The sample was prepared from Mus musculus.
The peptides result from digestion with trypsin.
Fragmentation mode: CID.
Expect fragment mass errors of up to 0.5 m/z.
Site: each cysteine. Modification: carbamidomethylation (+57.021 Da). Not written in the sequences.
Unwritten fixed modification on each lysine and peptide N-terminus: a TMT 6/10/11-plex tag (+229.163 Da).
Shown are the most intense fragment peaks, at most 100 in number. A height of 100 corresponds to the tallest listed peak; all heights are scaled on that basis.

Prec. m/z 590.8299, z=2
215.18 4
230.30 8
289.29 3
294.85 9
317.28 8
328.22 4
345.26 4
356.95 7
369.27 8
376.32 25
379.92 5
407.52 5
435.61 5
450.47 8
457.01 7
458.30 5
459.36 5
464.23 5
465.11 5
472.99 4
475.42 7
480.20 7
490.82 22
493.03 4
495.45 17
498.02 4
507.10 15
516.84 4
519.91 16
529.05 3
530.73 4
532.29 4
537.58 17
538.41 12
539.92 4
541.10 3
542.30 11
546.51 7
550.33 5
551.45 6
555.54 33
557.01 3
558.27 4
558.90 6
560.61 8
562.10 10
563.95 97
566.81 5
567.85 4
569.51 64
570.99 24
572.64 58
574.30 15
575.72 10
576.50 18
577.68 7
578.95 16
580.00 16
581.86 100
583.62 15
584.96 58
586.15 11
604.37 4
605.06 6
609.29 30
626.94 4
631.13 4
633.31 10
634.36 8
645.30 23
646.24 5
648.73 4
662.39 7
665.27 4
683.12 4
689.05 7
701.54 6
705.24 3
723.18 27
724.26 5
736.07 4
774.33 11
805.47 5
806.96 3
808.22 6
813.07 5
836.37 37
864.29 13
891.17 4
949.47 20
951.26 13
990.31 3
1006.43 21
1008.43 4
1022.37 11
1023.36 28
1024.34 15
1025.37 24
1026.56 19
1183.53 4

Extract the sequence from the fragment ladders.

The uncharged mass of the precursor at m/z 590.8299 (2+) is 1179.645 Da.

Beginning at water plus a proton (19.018), read the y ions from the C-terminus:
y ion 345.26: +326.24 = possibly Y + Y
y ion 458.30: +113.04 = L/I
y ion 864.29: +405.99 = an unassigned stretch
Subtracting the last y ion from MH+: 316.36 = S with the terminal +229.16

In the b series, reading runs from the N-terminus and begins at a proton (1.007):
b1 317.28: +316.27 = S with the terminal +229.16
b2 480.20: +162.92 = Y
b3 609.29: +129.09 = E
b4 723.18: +113.89 = N
b5 836.37: +113.19 = L/I
b6 949.47: +113.10 = L/I
b7 1006.43: +56.96 = G
Step from the final b ion to the whole peptide (MH+ - H2O): 156.21 = R

Spectrum assigned to SYENLLGR (calc. 1179.645 Da). Telling L from I takes more than these masses.

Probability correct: 0.99
Peak identities: 317.28: b1, 328.22: y3-NH3, 345.26: y3, 458.30: y4, 480.20: b2, 581.86: precursor-H2O^2+, 609.29: b3, 705.24: b4-H2O, 723.18: b4, 724.26: b4 isotope, 836.37: b5, 864.29: y7, 949.47: b6, 1006.43: b7